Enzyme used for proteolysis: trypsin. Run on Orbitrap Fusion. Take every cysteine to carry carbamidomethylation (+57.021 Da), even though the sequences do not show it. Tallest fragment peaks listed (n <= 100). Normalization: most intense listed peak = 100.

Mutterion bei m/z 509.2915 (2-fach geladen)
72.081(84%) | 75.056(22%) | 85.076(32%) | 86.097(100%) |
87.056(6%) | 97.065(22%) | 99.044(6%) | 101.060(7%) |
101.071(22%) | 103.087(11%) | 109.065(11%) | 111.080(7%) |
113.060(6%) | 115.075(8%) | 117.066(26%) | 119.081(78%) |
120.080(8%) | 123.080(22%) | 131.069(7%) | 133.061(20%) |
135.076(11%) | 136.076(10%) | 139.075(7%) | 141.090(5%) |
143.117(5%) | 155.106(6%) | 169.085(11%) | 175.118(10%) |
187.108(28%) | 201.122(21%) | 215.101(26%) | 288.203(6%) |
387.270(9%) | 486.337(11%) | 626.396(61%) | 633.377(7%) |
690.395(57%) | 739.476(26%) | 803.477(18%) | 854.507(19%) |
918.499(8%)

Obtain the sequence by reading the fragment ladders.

The precursor sits at m/z 509.2915 with charge 2+, so the neutral mass is 1016.568 Da.

The y ladder begins at 19.018 (water plus a proton) and is read from the C-terminus:
y1 175.118: +156.100 = R
y2 288.203: +113.085 = L/I
y3 387.270: +99.067 = V
y4 486.337: +99.067 = V
y5 633.377: +147.040 = M(+15.99)
y6 690.395: +57.018 = G
y7 803.477: +113.082 = L/I
y8 918.499: +115.022 = D
Remainder from the last y ion to MH+: 99.08 = V

The peptide VDIGM[Oxidation]VVIR is the match, with a theoretical mass of 1016.569 Da. Telling L from I takes more than these masses.

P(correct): 99%
Annotated peaks:
72.08 → imm(V)
86.10 → imm(L/I)
175.12 → y1
187.11 → a2
215.10 → b2
288.20 → y2
387.27 → y3
486.34 → y4
626.40 → y6-CH4SO
633.38 → y5
690.40 → y6
739.48 → y7-CH4SO
803.48 → y7
854.51 → y8-CH4SO
918.50 → y8